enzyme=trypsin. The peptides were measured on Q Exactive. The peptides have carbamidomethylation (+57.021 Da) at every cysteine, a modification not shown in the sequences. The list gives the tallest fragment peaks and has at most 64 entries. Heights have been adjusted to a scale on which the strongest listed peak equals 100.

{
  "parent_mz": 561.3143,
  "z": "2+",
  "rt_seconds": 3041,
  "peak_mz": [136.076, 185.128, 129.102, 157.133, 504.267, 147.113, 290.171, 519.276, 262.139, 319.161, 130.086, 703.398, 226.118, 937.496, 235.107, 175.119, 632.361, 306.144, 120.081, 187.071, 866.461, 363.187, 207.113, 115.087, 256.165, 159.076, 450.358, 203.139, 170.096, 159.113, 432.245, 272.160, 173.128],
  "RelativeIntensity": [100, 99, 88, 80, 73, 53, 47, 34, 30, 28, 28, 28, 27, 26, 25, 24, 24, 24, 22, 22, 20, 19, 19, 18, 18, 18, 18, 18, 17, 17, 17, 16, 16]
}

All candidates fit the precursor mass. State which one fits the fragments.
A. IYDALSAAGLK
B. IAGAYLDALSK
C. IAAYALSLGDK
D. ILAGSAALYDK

Selected: C, IAAYALSLGDK. Matching b and y ions: 1 for A, 3 for B, 11 for C and 2 for D.

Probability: 0.99
Explained peaks: 136.076 imm. Y, 185.128 b2, 129.102 y1-H2O, 157.133 a2, 147.113 y1, 519.276 y5, 262.139 y2, 319.161 y3, 130.086 y1-NH3, 703.398 y7, 937.496 y9, 235.107 int AY, 632.361 y6, 306.144 int AAY, 866.461 y8, 207.113 int AY-CO, 256.165 b3, 432.245 y4, 272.160 int ALS